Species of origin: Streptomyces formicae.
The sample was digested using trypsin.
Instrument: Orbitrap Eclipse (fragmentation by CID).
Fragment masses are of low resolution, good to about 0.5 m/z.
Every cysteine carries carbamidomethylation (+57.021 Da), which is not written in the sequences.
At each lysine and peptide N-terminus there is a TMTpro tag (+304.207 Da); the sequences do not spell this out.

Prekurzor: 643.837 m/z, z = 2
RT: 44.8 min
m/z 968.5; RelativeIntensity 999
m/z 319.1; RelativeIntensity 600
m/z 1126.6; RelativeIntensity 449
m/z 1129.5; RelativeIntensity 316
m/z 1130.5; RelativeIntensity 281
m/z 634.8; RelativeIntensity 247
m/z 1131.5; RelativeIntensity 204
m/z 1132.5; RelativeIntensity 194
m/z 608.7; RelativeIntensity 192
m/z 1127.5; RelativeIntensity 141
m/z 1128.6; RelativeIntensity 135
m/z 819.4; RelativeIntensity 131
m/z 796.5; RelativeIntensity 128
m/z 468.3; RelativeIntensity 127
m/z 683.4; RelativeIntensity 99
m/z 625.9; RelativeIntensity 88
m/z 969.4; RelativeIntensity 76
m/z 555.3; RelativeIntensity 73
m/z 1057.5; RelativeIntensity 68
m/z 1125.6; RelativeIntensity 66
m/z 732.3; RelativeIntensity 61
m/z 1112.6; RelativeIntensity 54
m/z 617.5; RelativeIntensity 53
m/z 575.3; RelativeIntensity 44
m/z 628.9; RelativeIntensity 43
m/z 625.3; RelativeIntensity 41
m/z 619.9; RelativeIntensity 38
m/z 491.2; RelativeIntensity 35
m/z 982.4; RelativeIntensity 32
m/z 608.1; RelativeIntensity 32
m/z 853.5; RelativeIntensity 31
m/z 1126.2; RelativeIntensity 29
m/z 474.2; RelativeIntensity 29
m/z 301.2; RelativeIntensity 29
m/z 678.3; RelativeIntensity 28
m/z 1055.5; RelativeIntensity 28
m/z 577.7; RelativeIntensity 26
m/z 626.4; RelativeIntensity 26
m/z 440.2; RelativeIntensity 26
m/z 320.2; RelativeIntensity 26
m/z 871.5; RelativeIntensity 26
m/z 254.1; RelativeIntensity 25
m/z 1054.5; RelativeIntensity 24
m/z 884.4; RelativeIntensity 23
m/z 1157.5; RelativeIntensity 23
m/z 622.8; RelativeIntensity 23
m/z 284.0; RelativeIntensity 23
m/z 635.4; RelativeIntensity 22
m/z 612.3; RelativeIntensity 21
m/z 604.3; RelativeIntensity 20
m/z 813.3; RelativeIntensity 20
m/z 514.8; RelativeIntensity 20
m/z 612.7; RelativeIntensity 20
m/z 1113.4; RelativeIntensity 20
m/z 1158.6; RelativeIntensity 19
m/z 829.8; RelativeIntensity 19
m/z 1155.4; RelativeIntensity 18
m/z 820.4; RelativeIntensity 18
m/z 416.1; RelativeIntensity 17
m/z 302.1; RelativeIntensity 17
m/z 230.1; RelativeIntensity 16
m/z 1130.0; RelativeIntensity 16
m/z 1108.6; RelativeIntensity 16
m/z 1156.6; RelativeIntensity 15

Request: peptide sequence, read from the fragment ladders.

Given a precursor m/z of 643.837 and a charge of 2+, the neutral mass equals 1285.659 Da.

Series: y; read from: C-terminus; start: water plus a proton (19.018):
y? 319.1: +300.1 = maybe H + Y, or N + W; order not shown
y? 491.2: +172.1 = maybe A + T, or D + G; order not shown
y? 604.3: +113.1 = L/I
y? 732.3: +128.0 = maybe Q, or A + G; order not shown
y? 819.4: +87.1 = S
The last y ion falls 467.3 short of MH+, which corresponds to Y with the terminal +304.21

b ladder, starting at 1.007 for a proton, read from the N-terminus:
b1 468.3: +467.3 = Y with the terminal +304.21
b2 555.3: +87.0 = S
b3 612.3: +57.0 = G
b4 683.4: +71.1 = A
b5 796.5: +113.1 = L/I
b6 853.5: +57.0 = G
b7 968.5: +115.0 = D
b9 1112.6: +144.1 = maybe G + S; order not shown
The last b ion falls 156.1 short of MH+ minus water, which corresponds to R

Partial sequence: YSGALGD[144.1]R. L is written for L/I.

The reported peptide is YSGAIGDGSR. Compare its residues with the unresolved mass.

GS weighs 144.053, for the gap of 144.1.
Its calculated mass is 1285.659 Da, and the precursor gives 1285.659.

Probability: 0.99
Explained peaks: 968.5 b7, 319.1 y3, 634.8 parent-H2O^2, 819.4 y9, 796.5 b5, 468.3 b1, 683.4 b4, 969.4 b7+i, 555.3 b2, 732.3 y8, 1112.6 b9, 491.2 y5, 853.5 b6, 474.2 y5-NH3, 301.2 y3-H2O, 440.2 a1, 612.3 b3, 604.3 y6, 1113.4 b9+i, 820.4 y9+i